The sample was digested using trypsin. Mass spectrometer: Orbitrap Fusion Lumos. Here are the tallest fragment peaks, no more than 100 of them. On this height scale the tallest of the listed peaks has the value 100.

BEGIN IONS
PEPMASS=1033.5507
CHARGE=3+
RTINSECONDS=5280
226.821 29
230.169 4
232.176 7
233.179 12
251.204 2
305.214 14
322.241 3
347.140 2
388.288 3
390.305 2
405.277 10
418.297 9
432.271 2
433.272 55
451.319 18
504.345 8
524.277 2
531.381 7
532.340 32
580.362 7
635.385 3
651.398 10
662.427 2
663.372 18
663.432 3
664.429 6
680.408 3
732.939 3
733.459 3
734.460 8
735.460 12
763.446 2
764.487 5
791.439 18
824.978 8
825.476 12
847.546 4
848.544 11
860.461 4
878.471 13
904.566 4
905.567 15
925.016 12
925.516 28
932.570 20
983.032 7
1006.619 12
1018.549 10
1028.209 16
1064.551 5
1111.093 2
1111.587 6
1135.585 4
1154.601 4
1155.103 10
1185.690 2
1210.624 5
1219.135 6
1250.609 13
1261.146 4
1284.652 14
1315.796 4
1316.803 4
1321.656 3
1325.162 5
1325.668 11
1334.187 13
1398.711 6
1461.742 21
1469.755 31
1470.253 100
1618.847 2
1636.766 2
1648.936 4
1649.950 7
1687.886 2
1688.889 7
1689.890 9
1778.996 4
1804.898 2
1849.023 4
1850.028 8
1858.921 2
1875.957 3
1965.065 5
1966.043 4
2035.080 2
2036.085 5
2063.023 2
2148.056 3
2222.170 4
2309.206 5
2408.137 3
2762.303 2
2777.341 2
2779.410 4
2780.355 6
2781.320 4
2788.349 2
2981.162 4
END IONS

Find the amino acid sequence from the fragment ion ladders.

A precursor at m/z 1033.5507 with charge 3+ means a neutral mass of 3097.630 Da.

y series, reading in from the C-terminus, initial value water plus a proton (19.018):
y1 451.319: +432.301 = K(+304.21)
y2 580.362: +129.043 = E
y3 651.398: +71.036 = A
y4 764.487: +113.089 = L/I
y6 932.570: +168.083 = a gap consistent with A + P
y(n) 1315.796: +383.226 = a stretch of undetermined residues
y(n) 1648.936: +333.140 = a gap consistent with F + W
y(n) 1849.023: +200.087 = a gap consistent with A + E
y(n) 2035.080: +186.057 = a gap consistent with A + D, or E + G
MH+ minus the last y ion: 1063.56 = a stretch of undetermined residues

b fragments, read from the N-terminus, starting with one proton (1.007):
b1 433.272: +432.265 = Q with the terminal +304.21
b2 532.340: +99.068 = V
b4 791.439: +259.099 = a gap consistent with C(+57.02) + V, or M + Q
b5 878.471: +87.032 = S
b6 1064.551: +186.080 = W
b7 1135.585: +71.034 = A
b8 1250.609: +115.024 = D
b9 1321.656: +71.047 = A
b11 1636.766: +315.110 = a gap consistent with E + W

The complement of y 1648.936 lies 129.05 from b 1321.656: E
The complement of y 1648.936 lies 186.06 from b 1636.766: W
The complement of y 1315.796 lies 147.08 from b 1636.766: F

Reading, N- to C-terminus: [TMTpro]-QV<259.099>SWADAEWF<383.226><168.083>LAEK[TMTpro] (unresolved stretches are given as masses). Read L as L or I.

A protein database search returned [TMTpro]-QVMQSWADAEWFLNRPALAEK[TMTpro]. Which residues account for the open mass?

259.099: MQ, 259.099 by calculation
383.226: LNR, 383.228 by calculation
168.083: PA, 168.090 by calculation
Its calculated mass is 3097.630 Da, and the precursor gives 3097.630.

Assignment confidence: almost certain, 99%
Peaks accounted for:
- b1, 433.272
- b2, 532.340
- y6, 932.570
- y1, 451.319
- b4, 791.439
- cleaved tag, 305.214
- b5, 878.471
- b8, 1250.609
- y13^2+, 925.016
- y11^2+ iso1, 825.476
- y20-NH3^2+ iso1, 1325.668
- y3, 651.398
- a1, 405.277
- y13 iso1, 1850.028
- y11^2+, 824.978
- a2, 504.345
- y2, 580.362
- y11 iso1, 1649.950
- y15 iso1, 2036.085
- y20-NH3^2+, 1325.162
- b6, 1064.551
- y4, 764.487
- b7, 1135.585
- y13, 1849.023
- b5-H2O, 860.461
- y11, 1648.936
- y9 iso1, 1316.803
- y17^2+, 1154.601
- y9, 1315.796
- b9, 1321.656
- a3, 635.385
- MQS internal, 347.140
- y15, 2035.080
- y8-NH3, 1185.690
- y16^2+, 1111.093
- a4, 763.446
- b11, 1636.766